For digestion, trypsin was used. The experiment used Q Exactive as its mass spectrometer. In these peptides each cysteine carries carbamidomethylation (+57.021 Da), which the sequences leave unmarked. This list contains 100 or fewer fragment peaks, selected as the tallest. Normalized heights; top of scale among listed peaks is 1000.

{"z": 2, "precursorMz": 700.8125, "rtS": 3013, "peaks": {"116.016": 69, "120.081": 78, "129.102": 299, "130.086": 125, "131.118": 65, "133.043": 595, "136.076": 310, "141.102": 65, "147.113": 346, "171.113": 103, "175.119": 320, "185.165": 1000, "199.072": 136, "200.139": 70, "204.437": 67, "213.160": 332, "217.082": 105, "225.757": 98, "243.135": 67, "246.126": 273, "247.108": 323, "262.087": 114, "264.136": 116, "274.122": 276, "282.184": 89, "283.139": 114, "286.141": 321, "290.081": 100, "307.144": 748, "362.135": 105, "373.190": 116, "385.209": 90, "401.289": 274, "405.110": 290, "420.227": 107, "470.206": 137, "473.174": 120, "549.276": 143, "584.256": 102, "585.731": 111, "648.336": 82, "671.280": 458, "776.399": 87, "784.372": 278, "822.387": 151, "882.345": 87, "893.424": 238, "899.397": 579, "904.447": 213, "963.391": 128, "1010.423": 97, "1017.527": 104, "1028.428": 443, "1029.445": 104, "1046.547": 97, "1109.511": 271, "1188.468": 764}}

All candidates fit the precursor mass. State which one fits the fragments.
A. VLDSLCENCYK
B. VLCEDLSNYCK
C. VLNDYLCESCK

B = VLCEDLSNYCK. Counting the matched b and y ions gives 5 for A, 11 for B and 4 for C.

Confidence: very high, 99%
Fragment annotation: 147.113 = y_1 | 307.144 = y_2 | 470.206 = y_3 | 584.256 = y_4 | 671.280 = y_5 | 784.372 = y_6 | 899.397 = y_7 | 1028.428 = y_8 | 1188.468 = y_9 | 213.160 = b_2 | 373.190 = b_3 | 129.102 = y_1-H2O | 130.086 = y_1-NH3 | 1010.423 = y_8-H2O | 585.731 = y_9-H2O++ | 185.165 = a_2 | 246.126 = internal LC-CO | 262.087 = internal CE-CO | 274.122 = internal LC | 290.081 = internal CE | 405.110 = internal CED | 133.043 = imm. C(cam) | 136.076 = imm. Y
Probably co-isolated: GLDVIQQAQSGTGK/2 at m/z 701.37, with 171.113 = b_2 | 286.141 = b_3 | 385.209 = b_4 | 648.336 = y_7 | 904.447 = y_9